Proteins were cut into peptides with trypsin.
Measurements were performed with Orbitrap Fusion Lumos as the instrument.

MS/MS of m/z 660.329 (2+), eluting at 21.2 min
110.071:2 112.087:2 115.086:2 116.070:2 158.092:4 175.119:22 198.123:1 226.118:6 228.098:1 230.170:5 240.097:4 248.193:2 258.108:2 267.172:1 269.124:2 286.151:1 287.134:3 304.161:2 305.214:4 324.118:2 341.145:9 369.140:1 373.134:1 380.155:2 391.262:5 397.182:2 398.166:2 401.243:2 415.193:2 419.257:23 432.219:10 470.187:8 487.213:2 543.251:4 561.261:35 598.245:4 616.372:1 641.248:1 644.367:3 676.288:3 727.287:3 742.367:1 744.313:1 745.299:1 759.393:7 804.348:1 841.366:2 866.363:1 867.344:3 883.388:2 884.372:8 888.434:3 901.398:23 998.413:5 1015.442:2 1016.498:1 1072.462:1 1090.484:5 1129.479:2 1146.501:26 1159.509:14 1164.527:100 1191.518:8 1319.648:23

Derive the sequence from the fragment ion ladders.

The precursor is at m/z 660.329, its charge is 2+, and its neutral mass is 1318.643 Da.

The y series is read from the C-terminus and starts from water plus a proton (19.018):
y1 175.119: +156.101 = R
y2 304.161: +129.042 = E
y3 432.219: +128.058 = Q
y4 561.261: +129.042 = E
y5 676.288: +115.027 = D
y6 804.348: +128.060 = Q
y7 901.398: +97.050 = P
From the last y ion to the intact peptide (MH+): 418.25 = N with the terminal +304.21

The b-ion series, read from the N-terminus, with a start of 1.007 (one proton):
b1 419.257: +418.250 = N with the terminal +304.21
b3 644.367: +225.110 = a gap, perhaps P + Q
b4 759.393: +115.026 = D
b5 888.434: +129.041 = E
b6 1016.498: +128.064 = Q
Gap from the last b ion to MH+ - H2O: 285.14 = a gap, perhaps E + R, or V + W

The assignment is (+304.21)-NPQDEQER, and calculation gives its mass as 1318.644 Da.

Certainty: 0.99
Ions assigned: 561.261 = y4+, 419.257 = b1+, 901.398 = y7+, 1319.648 = prec+, 175.119 = y1+, 432.219 = y3+, 341.145 = internal PQD, 884.372 = y7-NH3+, 470.187 = internal PQDE, 759.393 = b4+, 391.262 = a1+, 305.214 = intact tag, 158.092 = y1-NH3+, 598.245 = internal PQDEQ, 543.251 = y4-H2O+, 644.367 = b3+, 676.288 = y5+, 888.434 = b5+, 727.287 = internal PQDEQE, 287.134 = y2-NH3+, 304.161 = y2+, 112.087 = imm(R-NH3), 415.193 = y3-NH3+, 883.388 = y7-H2O+, 804.348 = y6+, 616.372 = a3+, 1016.498 = b6+, 373.134 = internal QDE, 286.151 = y2-H2O+, 742.367 = b4-NH3+